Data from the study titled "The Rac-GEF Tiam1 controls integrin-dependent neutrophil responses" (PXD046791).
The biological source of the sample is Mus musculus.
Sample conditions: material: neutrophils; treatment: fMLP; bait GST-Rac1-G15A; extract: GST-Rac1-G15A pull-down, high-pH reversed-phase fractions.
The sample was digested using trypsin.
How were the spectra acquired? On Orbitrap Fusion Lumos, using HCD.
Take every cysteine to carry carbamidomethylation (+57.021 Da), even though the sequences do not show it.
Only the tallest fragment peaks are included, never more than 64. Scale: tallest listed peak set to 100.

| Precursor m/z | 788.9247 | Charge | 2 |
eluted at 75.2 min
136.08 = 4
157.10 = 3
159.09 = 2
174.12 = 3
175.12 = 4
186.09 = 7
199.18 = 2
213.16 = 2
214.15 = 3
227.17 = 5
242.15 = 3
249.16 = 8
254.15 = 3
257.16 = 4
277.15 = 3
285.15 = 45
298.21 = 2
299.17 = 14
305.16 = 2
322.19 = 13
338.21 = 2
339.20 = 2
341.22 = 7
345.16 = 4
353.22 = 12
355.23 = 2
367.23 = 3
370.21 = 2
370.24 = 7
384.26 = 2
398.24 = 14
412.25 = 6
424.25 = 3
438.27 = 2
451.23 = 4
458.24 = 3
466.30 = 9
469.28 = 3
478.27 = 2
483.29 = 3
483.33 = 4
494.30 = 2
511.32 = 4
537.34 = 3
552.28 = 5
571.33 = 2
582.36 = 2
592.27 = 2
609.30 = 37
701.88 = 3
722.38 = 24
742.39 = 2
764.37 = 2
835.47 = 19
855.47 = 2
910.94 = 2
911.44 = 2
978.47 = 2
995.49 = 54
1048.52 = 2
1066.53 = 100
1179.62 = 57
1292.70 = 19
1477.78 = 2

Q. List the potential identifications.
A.
1. VGQLLACLIGTQ[+0.9840]FR (confidence 0.99)

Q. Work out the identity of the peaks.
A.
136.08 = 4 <unassigned>
157.10 = 3 <b2>
159.09 = 2 <unassigned>
174.12 = 3 <unassigned>
175.12 = 4 <y1>
186.09 = 7 <GQ internal>
199.18 = 2 <LL-28 internal>
213.16 = 2 <unassigned>
214.15 = 3 <QL-28 internal>
227.17 = 5 <LL internal>
242.15 = 3 <QL internal>
249.16 = 8 <unassigned>
254.15 = 3 <unassigned>
257.16 = 4 <a3>
277.15 = 3 <unassigned>
285.15 = 45 <b3>
298.21 = 2 <LLA internal>
299.17 = 14 <GQL internal>
305.16 = 2 <y2-17>
322.19 = 13 <y2>
338.21 = 2 <unassigned>
339.20 = 2 <unassigned>
341.22 = 7 <unassigned>
345.16 = 4 <LAC internal>
353.22 = 12 <unassigned>
355.23 = 2 <QLL internal>
367.23 = 3 <unassigned>
370.21 = 2 <unassigned>
370.24 = 7 <a4>
384.26 = 2 <unassigned>
398.24 = 14 <b4>
412.25 = 6 <GQLL internal>
424.25 = 3 <unassigned>
438.27 = 2 <unassigned>
451.23 = 4 <y3>
458.24 = 3 <LLAC internal>
466.30 = 9 <unassigned>
469.28 = 3 <unassigned>
478.27 = 2 <unassigned>
483.29 = 3 <unassigned>
483.33 = 4 <a5>
494.30 = 2 <b5-17>
511.32 = 4 <b5>
537.34 = 3 <unassigned>
552.28 = 5 <y4>
571.33 = 2 <unassigned>
582.36 = 2 <b6>
592.27 = 2 <y5-17>
609.30 = 37 <y5>
701.88 = 3 <y12-18^2>
722.38 = 24 <y6>
742.39 = 2 <b7>
764.37 = 2 <unassigned>
835.47 = 19 <y7>
855.47 = 2 <b8>
910.94 = 2 <unassigned>
911.44 = 2 <unassigned>
978.47 = 2 <y8-17>
995.49 = 54 <y8>
1048.52 = 2 <y9-18>
1066.53 = 100 <y9>
1179.62 = 57 <y10>
1292.70 = 19 <y11>
1477.78 = 2 <y13>

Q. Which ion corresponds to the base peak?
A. Ion: y9. m/z: 1066.53. Corresponds to the last 9 residues (ACLIGTQFR), charge 1+.